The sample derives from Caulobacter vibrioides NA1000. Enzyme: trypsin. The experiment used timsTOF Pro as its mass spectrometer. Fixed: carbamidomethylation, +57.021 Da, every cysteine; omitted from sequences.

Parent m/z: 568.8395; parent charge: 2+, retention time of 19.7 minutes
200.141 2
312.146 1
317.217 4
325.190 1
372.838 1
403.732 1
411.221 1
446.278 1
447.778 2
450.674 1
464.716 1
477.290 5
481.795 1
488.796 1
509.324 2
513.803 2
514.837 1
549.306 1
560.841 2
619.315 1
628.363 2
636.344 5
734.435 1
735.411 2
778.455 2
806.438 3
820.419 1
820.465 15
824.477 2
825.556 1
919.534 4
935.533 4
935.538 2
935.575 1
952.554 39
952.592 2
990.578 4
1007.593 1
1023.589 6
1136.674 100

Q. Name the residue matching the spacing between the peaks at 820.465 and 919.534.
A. The residue matching the gap of 99.069 is valine (V), residue mass 99.068.

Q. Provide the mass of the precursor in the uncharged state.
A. From (m/z − 1.00728) × 2 we get 1135.664 Da.

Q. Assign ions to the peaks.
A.
y3	317.217
y6	628.363
y9	952.554
y10	1023.589
b5	509.324
b8	820.465
b9	919.534
b10	990.578
y9-NH3	935.533
prec	1136.674
int PVDV	411.221
int PARPVD	636.344

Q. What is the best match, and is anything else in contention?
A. LAPARPVDVAK, confident

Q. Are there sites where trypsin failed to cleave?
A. Zero missed sites.

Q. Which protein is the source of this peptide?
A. Carboxypeptidase S (CCNA_00773, A0A0H3C6J6), residues 42 to 52.